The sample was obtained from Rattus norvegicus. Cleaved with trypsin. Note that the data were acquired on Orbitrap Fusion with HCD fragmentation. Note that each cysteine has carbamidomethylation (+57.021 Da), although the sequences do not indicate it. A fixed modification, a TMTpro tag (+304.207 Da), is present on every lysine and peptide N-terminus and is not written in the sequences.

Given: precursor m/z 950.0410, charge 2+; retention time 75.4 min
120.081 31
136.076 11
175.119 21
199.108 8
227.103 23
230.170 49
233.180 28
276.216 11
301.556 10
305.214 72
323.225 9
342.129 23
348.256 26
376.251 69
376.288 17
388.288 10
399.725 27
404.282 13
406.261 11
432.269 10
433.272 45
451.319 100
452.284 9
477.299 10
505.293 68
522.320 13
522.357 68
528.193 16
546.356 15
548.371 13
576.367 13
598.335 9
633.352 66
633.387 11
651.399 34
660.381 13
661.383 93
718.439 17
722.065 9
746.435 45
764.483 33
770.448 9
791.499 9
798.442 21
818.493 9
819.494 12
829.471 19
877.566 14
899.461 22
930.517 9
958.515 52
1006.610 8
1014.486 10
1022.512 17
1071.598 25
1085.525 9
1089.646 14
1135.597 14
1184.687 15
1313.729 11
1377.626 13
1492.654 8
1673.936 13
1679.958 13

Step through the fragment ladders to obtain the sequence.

The precursor has m/z 950.0410 and charge 2+, which gives a neutral mass of 1898.067 Da.

y ions in order from the C-terminus, measured from water plus a proton (19.018):
y1 451.319: +432.301 = K(+304.21)
y2 522.357: +71.038 = A
y3 651.399: +129.042 = E
y4 764.483: +113.084 = L/I
y5 877.566: +113.083 = L/I
y6 1006.610: +129.044 = E
From the end of the y ladder to the whole peptide (MH+): 892.46 = an open gap

The b ladder begins at 1.007 (a proton) and is read from the N-terminus:
b1 376.251: +375.244 = A with the terminal +304.21
b2 505.293: +129.042 = E
b3 633.352: +128.059 = Q
b4 746.435: +113.083 = L/I
b6 1022.512: +276.077 = tentatively E + M(+15.99), order unknown
b7 1135.597: +113.085 = L/I

From b 746.435, y 1006.610 and the neutral mass: 147.04 = M(+15.99)

The match is AEQLM[Oxidation]EILEAK (calculated mass 1898.068 Da). The mass differences alone cannot distinguish L from I.

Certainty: 99%
Interpreted peaks:
y1: 451.319
y2: 522.357
y3: 651.399
y4: 764.483
y5: 877.566
y6: 1006.610
b1: 376.251
b2: 505.293
b3: 633.352
b4: 746.435
b6: 1022.512
b7: 1135.597
y3-H2O: 633.387
y7-CH4SO: 1089.646
b5-CH4SO: 829.471
b6-CH4SO: 958.515
b7-CH4SO: 1071.598
b8-CH4SO: 1184.687
b9-CH4SO: 1313.729
a1: 348.256
a2: 477.299
a4: 718.439
tag ion: 305.214
Probably co-isolated: QIDHFPEDADYEADTAEYFLR (3+), giving y1 175.119, b2 546.356, y4 598.335, b3 661.383, b4 798.442, y7 899.461, y8 1014.486, y9 1085.525, y11 1377.626, y12 1492.654